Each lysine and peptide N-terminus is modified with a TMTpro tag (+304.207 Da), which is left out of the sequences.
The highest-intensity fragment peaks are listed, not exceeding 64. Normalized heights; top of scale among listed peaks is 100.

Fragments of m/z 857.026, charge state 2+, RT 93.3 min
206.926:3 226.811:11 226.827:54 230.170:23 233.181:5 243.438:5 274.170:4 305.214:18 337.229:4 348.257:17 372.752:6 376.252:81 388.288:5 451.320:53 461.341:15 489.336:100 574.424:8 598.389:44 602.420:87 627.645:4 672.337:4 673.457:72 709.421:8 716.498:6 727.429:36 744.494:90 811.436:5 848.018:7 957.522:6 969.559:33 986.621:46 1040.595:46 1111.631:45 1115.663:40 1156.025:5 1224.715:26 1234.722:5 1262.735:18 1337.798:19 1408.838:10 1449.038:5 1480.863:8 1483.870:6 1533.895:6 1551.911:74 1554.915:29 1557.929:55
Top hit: ALLAALEEFK
Conf.: 99%
Modified residues: only the fixed ones | Monoisotopic mass: 1712.0370 Da | Bonds covered: 8 of 9 | Organism: Bdellovibrio bacteriovorus
Interpreted peaks:
tag ion	305.214
a(1)	348.257
b(1)	376.252
y(1)	451.320
a(2)	461.341
b(2)	489.336
a(3)	574.424
y(2)	598.389
b(3)	602.420
b(4)	673.457
y(3)-H2O	709.421
a(5)	716.498
y(3)	727.429
b(5)	744.494
precursor-H2O²⁺	848.018
y(5)	969.559
b(7)	986.621
y(6)	1040.595
y(7)	1111.631
b(8)	1115.663
y(8)	1224.715
b(9)	1262.735
y(9)	1337.798

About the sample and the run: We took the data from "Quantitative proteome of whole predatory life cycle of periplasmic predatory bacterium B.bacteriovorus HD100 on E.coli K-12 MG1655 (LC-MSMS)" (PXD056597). The sample was prepared from Bdellovibrio bacteriovorus HD100. Conditions of this sample: strain: HD100 and K-12 MG1655; material: cell pellet; genotype: wild type; medium: Ca/HEPES buffer. Digestion was done with trypsin. Acquisition was done on Orbitrap Fusion Lumos.